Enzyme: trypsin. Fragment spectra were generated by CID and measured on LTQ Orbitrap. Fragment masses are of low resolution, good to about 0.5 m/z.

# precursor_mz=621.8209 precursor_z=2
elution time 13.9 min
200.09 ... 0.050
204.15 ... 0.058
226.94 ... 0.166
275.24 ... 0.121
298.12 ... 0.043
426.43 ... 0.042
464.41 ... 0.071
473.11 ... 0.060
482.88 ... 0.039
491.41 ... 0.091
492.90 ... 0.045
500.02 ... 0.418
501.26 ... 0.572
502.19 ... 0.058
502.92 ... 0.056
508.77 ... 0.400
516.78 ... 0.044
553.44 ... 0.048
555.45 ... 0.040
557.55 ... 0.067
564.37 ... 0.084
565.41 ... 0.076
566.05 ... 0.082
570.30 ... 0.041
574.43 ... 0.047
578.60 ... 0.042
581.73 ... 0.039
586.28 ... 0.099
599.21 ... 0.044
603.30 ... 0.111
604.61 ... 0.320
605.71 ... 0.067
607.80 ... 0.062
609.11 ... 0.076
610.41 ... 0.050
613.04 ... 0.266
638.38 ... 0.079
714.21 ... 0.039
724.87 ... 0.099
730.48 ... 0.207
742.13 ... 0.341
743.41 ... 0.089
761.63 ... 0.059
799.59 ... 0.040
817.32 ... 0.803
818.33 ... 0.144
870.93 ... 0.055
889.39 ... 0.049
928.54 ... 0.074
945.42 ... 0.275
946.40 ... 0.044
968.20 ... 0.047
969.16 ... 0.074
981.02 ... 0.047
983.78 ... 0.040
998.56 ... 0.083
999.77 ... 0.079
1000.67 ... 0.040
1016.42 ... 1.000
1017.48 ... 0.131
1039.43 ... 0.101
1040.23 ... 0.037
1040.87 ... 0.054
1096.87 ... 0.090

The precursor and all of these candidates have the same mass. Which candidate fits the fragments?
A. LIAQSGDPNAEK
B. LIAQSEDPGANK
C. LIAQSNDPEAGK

C, namely LIAQSNDPEAGK.

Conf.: 0.99
Fragment matches: {"y2": 204.15, "b2": 226.94, "y3": 275.24, "b3": 298.12, "b4": 426.43, "y5": 501.26, "y5 M+1": 502.19, "y10^2+": 508.77, "b6-NH3": 610.41, "p-H2O^2+": 613.04, "y7": 730.48, "b7": 742.13, "y8": 817.32, "y8 M+1": 818.33, "y9": 945.42, "y9 M+1": 946.40, "y10-H2O": 998.56, "y10": 1016.42, "y10 M+1": 1017.48, "b10": 1039.43, "b10 M+1": 1040.23}